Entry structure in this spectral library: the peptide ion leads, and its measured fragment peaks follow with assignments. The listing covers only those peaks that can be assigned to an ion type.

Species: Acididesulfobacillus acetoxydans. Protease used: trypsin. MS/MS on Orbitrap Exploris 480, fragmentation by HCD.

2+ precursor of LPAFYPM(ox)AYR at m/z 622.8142
120.081,53 (imm(F))
136.076,31 (imm(Y))
175.120,56 (y1)
183.150,31 (a2)
211.145,41 (b2)
282.183,30 (b3)
316.169,44 (int(PAF))
479.229,28 (int(PAFY))
534.272,19 (y9-CH4SO++)
566.272,79 (y9++)
589.311,54 (y5-CH4SO)
653.310,100 (y5)
752.374,34 (y6-CH4SO)
816.365,53 (y6)
899.448,49 (y7-CH4SO)
963.438,68 (y7)
970.480,52 (y8-CH4SO)
1034.492,72 (y8)
1067.530,13 (y9-CH4SO)
Confidence in the match: confident, 99%

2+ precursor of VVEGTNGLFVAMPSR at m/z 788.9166
102.055,13 (imm(E))
104.053,15 (imm(M))
120.081,47 (imm(F))
171.150,76 (a2)
175.120,14 (y1)
199.145,52 (b2)
233.166,50 (int(LF-CO))
261.161,19 (int(LF))
359.206,82 (y3)
490.247,40 (y4)
543.278,8 (y5-H2O)
561.283,67 (y5)
642.345,12 (y6-H2O)
660.354,53 (y6)
807.421,100 (y7)
920.507,21 (y8)
977.531,54 (y9)
1091.573,54 (y10)
1192.619,20 (y11)
1249.640,58 (y12)
1360.670,10 (y13-H2O)
1361.662,15 (y13-NH3)
1378.687,64 (y13)
Confidence in the match: confident, 99%

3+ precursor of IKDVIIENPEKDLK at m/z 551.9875
102.056,6 (imm(E))
129.103,100 (y1-H2O)
130.087,6 (y1-NH3)
147.113,14 (y1)
242.189,9 (b2)
260.198,29 (y2)
357.215,7 (b3)
365.213,9 (y6++)
456.286,8 (b4)
470.232,9 (int(PEKD))
569.378,11 (b5)
599.844,8 (y10++)
649.377,5 (y11++)
697.887,7 (b12++)
706.894,34 (y12++)
729.418,20 (y6)
770.943,13 (y13++)
843.465,11 (y7)
955.482,6 (y8-NH3)
972.509,15 (y8)
1085.585,16 (y9)
Confidence in the match: confident, 99%

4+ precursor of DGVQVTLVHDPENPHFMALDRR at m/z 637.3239
101.072,13 (imm(Q))
110.072,21 (imm(H))
120.081,55 (imm(F))
173.057,11 (b2)
175.120,29 (y1)
244.131,10 (a3)
272.125,15 (b3)
331.221,14 (y2)
571.800,9 (y9++)
578.947,23 (y14+++)
611.965,8 (y15+++)
628.827,16 (y10++)
683.346,25 (y17+++)
684.340,11 (y11-H2O++)
716.372,21 (y18+++)
741.871,100 (y12++)
799.384,22 (y13++)
867.915,38 (y14++)
1024.517,12 (y17++)
Confidence in the match: confident, 99%